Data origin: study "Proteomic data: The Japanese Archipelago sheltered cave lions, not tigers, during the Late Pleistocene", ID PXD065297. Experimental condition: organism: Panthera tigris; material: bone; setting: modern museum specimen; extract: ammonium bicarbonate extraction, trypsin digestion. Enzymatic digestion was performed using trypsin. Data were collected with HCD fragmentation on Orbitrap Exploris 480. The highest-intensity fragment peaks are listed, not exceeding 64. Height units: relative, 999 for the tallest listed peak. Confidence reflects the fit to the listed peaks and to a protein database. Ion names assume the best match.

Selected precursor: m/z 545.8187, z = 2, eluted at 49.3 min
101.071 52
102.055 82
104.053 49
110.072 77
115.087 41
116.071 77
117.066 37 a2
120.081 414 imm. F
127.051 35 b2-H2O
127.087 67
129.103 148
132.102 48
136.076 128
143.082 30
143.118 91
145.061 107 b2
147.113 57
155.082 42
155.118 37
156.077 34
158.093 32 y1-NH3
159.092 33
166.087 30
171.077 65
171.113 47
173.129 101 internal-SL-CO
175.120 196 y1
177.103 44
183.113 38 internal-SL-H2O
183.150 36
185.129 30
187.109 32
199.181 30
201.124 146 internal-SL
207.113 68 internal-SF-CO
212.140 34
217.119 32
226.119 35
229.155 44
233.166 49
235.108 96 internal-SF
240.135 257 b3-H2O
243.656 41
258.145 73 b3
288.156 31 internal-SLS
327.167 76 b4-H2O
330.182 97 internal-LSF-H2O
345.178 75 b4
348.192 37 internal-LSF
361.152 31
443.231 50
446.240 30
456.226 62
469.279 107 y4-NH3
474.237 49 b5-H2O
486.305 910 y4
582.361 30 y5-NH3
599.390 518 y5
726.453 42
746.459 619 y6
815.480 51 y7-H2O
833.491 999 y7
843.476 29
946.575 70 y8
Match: GSLSFLPTLR
P(correct): 99%
PTMs: none; Explained intensity: 74%; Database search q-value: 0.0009; Measured neutral mass: 1089.623 Da; Termini: one end was not made by the enzyme; Stretches of unproven order: G1-S2, P7-L9